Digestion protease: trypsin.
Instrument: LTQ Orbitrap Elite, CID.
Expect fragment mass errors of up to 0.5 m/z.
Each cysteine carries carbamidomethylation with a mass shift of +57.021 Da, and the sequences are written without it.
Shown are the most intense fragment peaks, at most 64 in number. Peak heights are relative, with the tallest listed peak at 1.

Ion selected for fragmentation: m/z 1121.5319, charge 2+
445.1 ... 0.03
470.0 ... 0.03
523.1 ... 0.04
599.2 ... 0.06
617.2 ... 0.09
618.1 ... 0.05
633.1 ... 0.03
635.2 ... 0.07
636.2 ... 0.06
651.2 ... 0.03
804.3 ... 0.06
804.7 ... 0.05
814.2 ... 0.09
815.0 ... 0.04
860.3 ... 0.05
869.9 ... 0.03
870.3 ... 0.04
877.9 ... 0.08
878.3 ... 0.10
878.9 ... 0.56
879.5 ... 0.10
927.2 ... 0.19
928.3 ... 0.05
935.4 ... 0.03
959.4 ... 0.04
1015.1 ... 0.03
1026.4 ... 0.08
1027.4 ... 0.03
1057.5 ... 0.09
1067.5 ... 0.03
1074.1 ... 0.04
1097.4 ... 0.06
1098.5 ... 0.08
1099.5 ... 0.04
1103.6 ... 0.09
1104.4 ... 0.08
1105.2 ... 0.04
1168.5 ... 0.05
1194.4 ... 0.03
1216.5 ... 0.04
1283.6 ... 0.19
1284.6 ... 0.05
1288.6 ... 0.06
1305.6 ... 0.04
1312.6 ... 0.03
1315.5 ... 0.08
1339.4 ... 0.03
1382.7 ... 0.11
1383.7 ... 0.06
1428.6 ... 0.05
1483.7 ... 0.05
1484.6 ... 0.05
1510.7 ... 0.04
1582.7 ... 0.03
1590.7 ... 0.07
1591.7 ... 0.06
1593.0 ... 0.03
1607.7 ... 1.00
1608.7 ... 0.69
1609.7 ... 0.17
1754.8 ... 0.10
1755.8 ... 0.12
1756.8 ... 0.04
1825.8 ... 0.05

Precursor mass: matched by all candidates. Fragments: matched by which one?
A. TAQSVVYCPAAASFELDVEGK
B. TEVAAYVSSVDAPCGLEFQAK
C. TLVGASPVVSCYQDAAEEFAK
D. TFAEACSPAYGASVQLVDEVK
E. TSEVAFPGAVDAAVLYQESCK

(E)
The number of matched b and y ions is 4 for A, 4 for B, 0 for C, 2 for D and 23 for E.

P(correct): 0.99
Fragment ions: 523.1 (y4), 651.2 (y5), 814.2 (y6), 927.2 (y7), 1026.4 (y8), 1097.4 (y9), 1168.5 (y10), 1283.6 (y11), 1382.7 (y12), 1510.7 (y14), 1607.7 (y15), 804.3 (y15^2), 1754.8 (y16), 878.3 (y16^2), 1825.8 (y17), 635.2 (b6), 860.3 (b9), 959.4 (b10), 1216.5 (b13), 1315.5 (b14), 1428.6 (b15), 1590.7 (y15-17), 470.0 (b5-18), 617.2 (b6-18), 815.0 (y6 iso1), 928.3 (y7 iso1), 1284.6 (y11 iso1), 1383.7 (y12 iso1), 1608.7 (y15 iso1), 1755.8 (y16 iso1)